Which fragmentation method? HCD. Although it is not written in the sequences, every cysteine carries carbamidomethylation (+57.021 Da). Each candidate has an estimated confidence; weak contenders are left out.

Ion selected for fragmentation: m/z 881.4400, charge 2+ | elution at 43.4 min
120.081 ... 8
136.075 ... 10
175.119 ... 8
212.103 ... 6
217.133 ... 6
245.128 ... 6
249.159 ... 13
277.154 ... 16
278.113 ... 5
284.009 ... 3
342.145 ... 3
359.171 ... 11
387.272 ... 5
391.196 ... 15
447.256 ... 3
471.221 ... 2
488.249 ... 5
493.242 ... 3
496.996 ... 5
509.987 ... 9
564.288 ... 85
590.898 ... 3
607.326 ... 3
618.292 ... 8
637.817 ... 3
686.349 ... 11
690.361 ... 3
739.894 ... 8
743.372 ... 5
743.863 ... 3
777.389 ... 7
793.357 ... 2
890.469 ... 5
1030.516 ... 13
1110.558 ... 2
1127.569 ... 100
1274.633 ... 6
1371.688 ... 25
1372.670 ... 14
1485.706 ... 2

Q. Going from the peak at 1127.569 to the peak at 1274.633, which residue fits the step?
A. The separation is 147.064, consistent with phenylalanine (F) at residue mass 147.068.

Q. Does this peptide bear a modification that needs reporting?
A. No modification to report.

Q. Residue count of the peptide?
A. It has 15 residues.

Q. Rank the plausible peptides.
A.
1. LYNPFPPTNESDVIR - confident, 99%

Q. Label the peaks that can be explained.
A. immonium F at 120.081; immonium Y at 136.075; y1 at 175.119; int(NP) at 212.103; int(PF-CO) at 217.133; int(PF) at 245.128; a2 at 249.159; b2 at 277.154; int(YN) at 278.113; int(NPF) at 359.171; y3 at 387.272; b3 at 391.196; b4-NH3 at 471.221; b4 at 488.249; y10++ at 564.288; b5-NH3 at 618.292; y11++ at 637.817; y12++ at 686.349; y13++ at 743.372; y9 at 1030.516; y10 at 1127.569; y11 at 1274.633; y12 at 1371.688

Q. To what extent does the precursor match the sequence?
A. theoretical_mz=881.4440; error=-4.5 ppm.